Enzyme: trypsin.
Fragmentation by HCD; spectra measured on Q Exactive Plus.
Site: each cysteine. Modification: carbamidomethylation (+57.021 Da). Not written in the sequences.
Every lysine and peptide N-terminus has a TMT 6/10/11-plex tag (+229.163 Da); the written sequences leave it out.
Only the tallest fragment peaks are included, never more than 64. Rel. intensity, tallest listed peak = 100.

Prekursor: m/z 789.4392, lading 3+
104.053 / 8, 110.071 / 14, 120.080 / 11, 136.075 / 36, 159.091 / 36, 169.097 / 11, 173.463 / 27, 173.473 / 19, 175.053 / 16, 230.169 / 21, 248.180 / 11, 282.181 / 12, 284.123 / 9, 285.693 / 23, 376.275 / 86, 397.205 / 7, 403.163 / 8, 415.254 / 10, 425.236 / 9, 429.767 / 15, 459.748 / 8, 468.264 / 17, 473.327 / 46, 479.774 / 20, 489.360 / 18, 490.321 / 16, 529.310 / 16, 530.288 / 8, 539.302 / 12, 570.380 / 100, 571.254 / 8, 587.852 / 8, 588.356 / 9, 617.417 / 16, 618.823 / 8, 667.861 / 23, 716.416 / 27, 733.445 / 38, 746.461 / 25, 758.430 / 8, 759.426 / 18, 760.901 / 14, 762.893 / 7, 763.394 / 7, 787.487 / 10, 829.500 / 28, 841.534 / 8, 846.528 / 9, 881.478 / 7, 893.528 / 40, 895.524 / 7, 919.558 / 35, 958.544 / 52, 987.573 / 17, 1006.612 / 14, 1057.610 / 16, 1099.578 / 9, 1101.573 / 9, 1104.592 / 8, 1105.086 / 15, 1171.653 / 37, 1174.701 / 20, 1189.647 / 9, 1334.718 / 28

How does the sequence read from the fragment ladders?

At charge 3+, a precursor m/z of 789.4392 gives a neutral mass of 2365.296 Da.

Beginning at water plus a proton (19.018), read the y ions from the C-terminus:
y1 376.275: +357.257 = K(+229.16)
y2 473.327: +97.052 = P
y3 570.380: +97.053 = P
y4 733.445: +163.065 = Y
y5 846.528: +113.083 = L/I
What is left from the last y ion to MH+: 1519.78 = a stretch of undetermined residues

b series, read from the N-terminus, starting from a proton (1.007):
b2 490.321: +489.314 = a gap that could be F + L/I, after taking off the terminal +229.16
b4 716.416: +226.095 = a gap that could be E + P
b5 829.500: +113.084 = L/I
b6 958.544: +129.044 = E
b7 1057.610: +99.066 = V
b8 1171.653: +114.043 = N
b9 1334.718: +163.065 = Y

From b 1334.718, y 846.528 and the neutral mass: 186.06 = W

The steps fix {489.314}{226.095}LEVNYWLYPPK, where a mass stands for residues that they leave open. Mass does not tell L from I, so L stands for either.

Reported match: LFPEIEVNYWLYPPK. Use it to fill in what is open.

The gap of 489.314 is [TMT6plex]-LF, calculated 489.315.
The gap of 226.095 is PE, calculated 226.095.
Total: 2365.313 Da calculated, 2365.296 Da from the precursor.

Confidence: probable
Labelled peaks:
mz,ion
376.275,y1
473.327,y2
570.380,y3
285.693,y3^2
733.445,y4
846.528,y5
490.321,b2
716.416,b4
829.500,b5
958.544,b6
1057.610,b7
1171.653,b8
1334.718,b9
415.254,y5-NH3^2
760.901,y10-NH3^2
881.478,y12-H2O^2
120.080,Imm-F
136.075,Imm-Y
159.091,Imm-W
230.169,intact tag